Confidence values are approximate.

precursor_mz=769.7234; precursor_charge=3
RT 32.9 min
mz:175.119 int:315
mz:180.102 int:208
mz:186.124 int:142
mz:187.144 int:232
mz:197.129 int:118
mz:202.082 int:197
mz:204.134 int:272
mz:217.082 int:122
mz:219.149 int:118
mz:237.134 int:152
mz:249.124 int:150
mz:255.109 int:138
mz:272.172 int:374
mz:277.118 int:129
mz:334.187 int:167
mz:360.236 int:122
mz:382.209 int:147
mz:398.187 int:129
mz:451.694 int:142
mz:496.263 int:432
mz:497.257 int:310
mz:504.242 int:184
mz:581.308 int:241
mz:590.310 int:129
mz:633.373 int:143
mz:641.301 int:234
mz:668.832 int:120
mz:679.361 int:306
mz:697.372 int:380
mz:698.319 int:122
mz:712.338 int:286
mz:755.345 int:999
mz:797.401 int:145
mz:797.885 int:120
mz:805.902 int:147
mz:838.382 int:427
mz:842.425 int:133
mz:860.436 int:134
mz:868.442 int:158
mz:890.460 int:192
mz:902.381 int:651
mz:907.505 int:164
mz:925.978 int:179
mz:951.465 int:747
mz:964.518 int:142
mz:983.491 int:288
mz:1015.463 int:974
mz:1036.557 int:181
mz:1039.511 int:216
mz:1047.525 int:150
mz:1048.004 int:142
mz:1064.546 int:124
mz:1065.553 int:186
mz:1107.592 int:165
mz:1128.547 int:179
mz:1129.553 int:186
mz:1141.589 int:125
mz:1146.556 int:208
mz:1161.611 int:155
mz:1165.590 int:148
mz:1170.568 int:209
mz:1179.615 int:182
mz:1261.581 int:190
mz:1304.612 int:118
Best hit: IM[Oxidation]HVSLPIGNTILM[Oxidation]GSDSHPR 0.99
Modifications: oxidation on M2 and oxidation on M14; Theoretical neutral mass: 2306.1511 Da; Precursor mass error: -1.2 ppm; Explained intensity: 60%; Bonds covered: 13 of 20; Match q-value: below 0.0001; Protein match: 3-demethylubiquinone-9 3-methyltransferase (Fjoh_1711, A5FJ79); Position in protein: 54-74; Precursor neutral mass: 2306.148 Da; Stretches of unproven order: I1-H3, S5-L6, P7-I8, N10-T11, S16-D17, S18-H19
Peaks accounted for:
mz:175.119 int:315 [y1]
mz:180.102 int:208 [unknown]
mz:186.124 int:142 [unknown]
mz:187.144 int:232 [unknown]
mz:197.129 int:118 [b2-64]
mz:202.082 int:197 [unknown]
mz:204.134 int:272 [unknown]
mz:217.082 int:122 [unknown]
mz:219.149 int:118 [unknown]
mz:237.134 int:152 [internal-HV]
mz:249.124 int:150 [unknown]
mz:255.109 int:138 [unknown]
mz:272.172 int:374 [y2]
mz:277.118 int:129 [unknown]
mz:334.187 int:167 [b3-64]
mz:360.236 int:122 [unknown]
mz:382.209 int:147 [internal-PIGN]
mz:398.187 int:129 [b3]
mz:451.694 int:142 [y8^2+]
mz:496.263 int:432 [y4]
mz:497.257 int:310 [b4]
mz:504.242 int:184 [unknown]
mz:581.308 int:241 [b11-18^2+]
mz:590.310 int:129 [b11^2+]
mz:633.373 int:143 [b6-64]
mz:641.301 int:234 [unknown]
mz:668.832 int:120 [unknown]
mz:679.361 int:306 [b6-18]
mz:697.372 int:380 [b6]
mz:698.319 int:122 [y6]
mz:712.338 int:286 [unknown]
mz:755.345 int:999 [y7]
mz:797.401 int:145 [unknown]
mz:797.885 int:120 [unknown]
mz:805.902 int:147 [y15^2+]
mz:838.382 int:427 [y8-64]
mz:842.425 int:133 [unknown]
mz:860.436 int:134 [unknown]
mz:868.442 int:158 [unknown]
mz:890.460 int:192 [unknown]
mz:902.381 int:651 [y8]
mz:907.505 int:164 [b8]
mz:925.978 int:179 [unknown]
mz:951.465 int:747 [y9-64]
mz:964.518 int:142 [b9]
mz:983.491 int:288 [unknown]
mz:1015.463 int:974 [y9]
mz:1036.557 int:181 [unknown]
mz:1039.511 int:216 [unknown]
mz:1047.525 int:150 [unknown]
mz:1048.004 int:142 [unknown]
mz:1064.546 int:124 [y10-64]
mz:1065.553 int:186 [unknown]
mz:1107.592 int:165 [unknown]
mz:1128.547 int:179 [y10]
mz:1129.553 int:186 [y10 13C]
mz:1141.589 int:125 [unknown]
mz:1146.556 int:208 [unknown]
mz:1161.611 int:155 [b11-18]
mz:1165.590 int:148 [y11-64]
mz:1170.568 int:209 [unknown]
mz:1179.615 int:182 [b11]
mz:1261.581 int:190 [unknown]
mz:1304.612 int:118 [unknown]

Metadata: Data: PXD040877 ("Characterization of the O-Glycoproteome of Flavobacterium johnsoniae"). In terms of species, the sample is from Flavobacterium johnsoniae UW101. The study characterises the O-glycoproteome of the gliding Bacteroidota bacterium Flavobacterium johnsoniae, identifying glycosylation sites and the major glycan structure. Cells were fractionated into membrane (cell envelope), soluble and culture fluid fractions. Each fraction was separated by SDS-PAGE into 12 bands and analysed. Recorded for this sample: strain: UW101; extract: SDS-PAGE gel bands, trypsin digest. Peptides were generated by digestion with trypsin. The spectra were recorded on Orbitrap Fusion Lumos.